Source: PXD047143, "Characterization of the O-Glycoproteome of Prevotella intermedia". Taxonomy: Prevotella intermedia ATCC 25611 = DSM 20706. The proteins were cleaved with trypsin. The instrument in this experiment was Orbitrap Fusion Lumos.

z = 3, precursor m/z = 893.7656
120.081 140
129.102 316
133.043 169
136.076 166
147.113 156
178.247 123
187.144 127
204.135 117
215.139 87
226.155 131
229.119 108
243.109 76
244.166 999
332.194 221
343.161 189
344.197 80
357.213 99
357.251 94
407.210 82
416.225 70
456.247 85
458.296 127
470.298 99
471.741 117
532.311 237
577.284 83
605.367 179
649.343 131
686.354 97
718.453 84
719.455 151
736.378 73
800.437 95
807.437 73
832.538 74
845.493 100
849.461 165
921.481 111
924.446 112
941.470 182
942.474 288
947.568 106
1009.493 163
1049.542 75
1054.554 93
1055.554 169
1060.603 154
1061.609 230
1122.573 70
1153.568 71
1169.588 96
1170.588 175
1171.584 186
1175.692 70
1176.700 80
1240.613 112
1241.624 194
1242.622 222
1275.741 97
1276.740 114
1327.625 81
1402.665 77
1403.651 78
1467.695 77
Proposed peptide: LGQHNVSLC[Carbamidomethyl]ITEDYQNFQSLGAGK - likely, 80% or VGQHNISLC[Carbamidomethyl]ITEDYQNFQSLGGAK - unlikely, 10%
Different peptides fit this precursor.
Measured neutral mass: 2678.275 Da
Assignments, assuming the first: 120.081 is immonium F, 129.102 is y1-H2O, 133.043 is immonium C(cam), 136.076 is immonium Y, 147.113 is y1, 204.135 is y2, 332.194 is y4, 416.225 is b8-H2O++, 532.311 is y6, 649.343 is b6, 736.378 is b7, 807.437 is y8, 849.461 is b8, 921.481 is y9, 1009.493 is b9, 1049.542 is y10, 1122.573 is b10, 1327.625 is y12, 1467.695 is b13